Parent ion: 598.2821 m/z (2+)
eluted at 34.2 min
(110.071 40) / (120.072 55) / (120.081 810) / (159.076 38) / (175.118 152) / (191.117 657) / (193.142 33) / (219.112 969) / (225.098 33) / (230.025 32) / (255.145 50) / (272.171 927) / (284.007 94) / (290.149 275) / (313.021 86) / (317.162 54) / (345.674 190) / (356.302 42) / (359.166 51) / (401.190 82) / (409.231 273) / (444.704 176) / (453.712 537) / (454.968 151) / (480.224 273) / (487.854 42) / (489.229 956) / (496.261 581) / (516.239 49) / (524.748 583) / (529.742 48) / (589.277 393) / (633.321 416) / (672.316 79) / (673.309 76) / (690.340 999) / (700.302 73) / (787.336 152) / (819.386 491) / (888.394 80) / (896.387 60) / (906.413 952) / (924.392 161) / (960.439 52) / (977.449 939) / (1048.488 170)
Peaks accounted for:
690.340,y(6)
219.112,b(2)
489.229,y(9)++
906.413,y(8)
977.449,y(9)
272.171,y(2)
120.081,imm. F
191.117,a(2)
524.748,y(10)++
496.261,y(4)
453.712,y(8)++
819.386,y(7)
633.321,y(5)
589.277,precursor-H2O++
290.149,b(3)
409.231,y(3)
480.224,y(9)-H2O++
345.674,y(6)++
444.704,y(8)-H2O++
1048.488,y(10)
924.392,b(9)
787.336,b(8)
175.118,y(1)
401.190,y(7)-H2O++
673.309,y(6)-NH3
700.302,b(7)
317.162,y(5)++
359.166,b(4)-H2O
255.145,y(2)-NH3
516.239,y(10)-NH3++
110.071,imm. H
159.076,int AS
225.098,int HS
Possible identities:
1. FAASEGHSHPR: confident
Modifications: none
Chemical formula: C51H74N18O16
Calculated mass: 1194.5530 Da
Precursor error: -2.8 ppm
Matched intensity: 94%
Bond coverage: 10 of 10

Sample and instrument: Source organism: Homo sapiens. Spectra were acquired by HCD fragmentation.